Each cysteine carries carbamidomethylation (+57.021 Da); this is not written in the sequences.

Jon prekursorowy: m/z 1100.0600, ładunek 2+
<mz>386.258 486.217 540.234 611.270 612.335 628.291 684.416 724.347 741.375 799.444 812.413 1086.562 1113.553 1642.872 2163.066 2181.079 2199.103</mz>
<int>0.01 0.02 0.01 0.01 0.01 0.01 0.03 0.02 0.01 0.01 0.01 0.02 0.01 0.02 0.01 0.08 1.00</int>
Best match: EENLAALATAETWDNGKPIR
Certainty: strong
Modifications: none
Formula: C95H151N27O33
Calculated monoisotopic mass: 2198.0968 Da
Precursor error: +3.9 ppm
Backbone bonds with an ion: 8 of 19
From protein: Aldehyde dehydrogenase (CCNA_03695, A0A0H3CCV8)
Taxon: Caulobacter vibrioides
Observed mass: 2198.105 Da
Cleavage: one end was not made by the enzyme
Peak identities: 684.416 y(6), 799.444 y(7), 1086.562 y(9), 1642.872 y(15), 486.217 b(4), 628.291 b(6), 741.375 b(7), 812.413 b(8), 1113.553 b(11), 540.234 b(5)-NH3, 611.270 b(6)-NH3, 724.347 b(7)-NH3, 2199.103 p

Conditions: Species sampled: Caulobacter vibrioides NA1000. Protease: trypsin. The mass spectrometer used for acquisition was timsTOF Pro.